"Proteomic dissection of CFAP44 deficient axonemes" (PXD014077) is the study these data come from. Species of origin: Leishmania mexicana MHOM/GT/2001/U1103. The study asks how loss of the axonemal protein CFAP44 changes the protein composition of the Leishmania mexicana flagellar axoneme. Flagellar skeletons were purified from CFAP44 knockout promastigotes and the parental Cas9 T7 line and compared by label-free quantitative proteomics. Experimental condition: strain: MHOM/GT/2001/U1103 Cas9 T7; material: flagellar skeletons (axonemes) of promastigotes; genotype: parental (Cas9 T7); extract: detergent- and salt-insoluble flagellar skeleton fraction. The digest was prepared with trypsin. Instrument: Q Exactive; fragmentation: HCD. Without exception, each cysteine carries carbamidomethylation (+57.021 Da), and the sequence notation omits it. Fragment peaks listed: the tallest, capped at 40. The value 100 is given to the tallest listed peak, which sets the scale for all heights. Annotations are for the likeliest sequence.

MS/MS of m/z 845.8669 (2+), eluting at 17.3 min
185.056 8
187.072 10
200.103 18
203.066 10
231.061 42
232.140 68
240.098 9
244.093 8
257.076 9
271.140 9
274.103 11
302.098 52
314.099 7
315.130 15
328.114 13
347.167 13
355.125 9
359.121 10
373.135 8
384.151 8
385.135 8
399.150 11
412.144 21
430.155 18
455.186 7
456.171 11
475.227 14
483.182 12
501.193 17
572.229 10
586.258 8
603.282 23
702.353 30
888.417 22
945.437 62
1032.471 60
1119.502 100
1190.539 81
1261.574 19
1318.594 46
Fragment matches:
ion	m/z
y2	232.140
y3	347.167
y4	475.227
y5	603.282
y6	702.353
y8	888.417
y9	945.437
y10	1032.471
y11	1119.502
y12	1190.539
y13	1261.574
y14	1318.594
b2	231.061
b3	302.098
b4	373.135
b5	430.155
b6	501.193
b7	572.229
y5-NH3	586.258
b4-H2O	355.125
b5-H2O	412.144
b6-H2O	483.182
a2	203.066
a3	274.103
internal DA	187.072
internal AAG	200.103
internal QD	244.093
internal AAGA	271.140
internal DAAG	315.130
Likeliest peptide: DDAAGAASSGGEVQQDGR - secure, 99%
Modified residues: none; Elemental formula: C64H103N23O31; Mass error: +0.1 ppm; Matched intensity: 89%; Cleavages seen: 14 of 17; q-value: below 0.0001; From protein: Cilia- and flagella-associated protein 91 (LMXM_32_2220, E9B461); Residues: 137-154; Protein's organism: Leishmania mexicana; Observed mass: 1689.719 Da